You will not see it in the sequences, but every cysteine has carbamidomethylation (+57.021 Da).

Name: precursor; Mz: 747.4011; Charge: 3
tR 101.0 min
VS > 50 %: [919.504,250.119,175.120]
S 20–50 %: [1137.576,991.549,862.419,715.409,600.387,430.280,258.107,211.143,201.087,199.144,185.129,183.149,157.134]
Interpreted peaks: {"y9": 919.504, "y1": 175.120, "int IA": 185.129, "y6": 600.387, "y7": 715.409, "int IA-CO": 157.134, "b11": 1137.576, "b2": 201.087, "y4": 430.280, "b3": 258.107}
Peptide: AEGVEAPRDVLIAGFDGILAAR (prob. 90%)
Modifications: none; Molecular formula: C99H162N28O31; Matched intensity: 61%; Cleavages seen: 8 of 21

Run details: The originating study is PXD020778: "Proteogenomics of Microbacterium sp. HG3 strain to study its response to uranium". Sampled organism(s): Microbacterium sp. Protease for the digest: trypsin. Spectra from Q Exactive HF.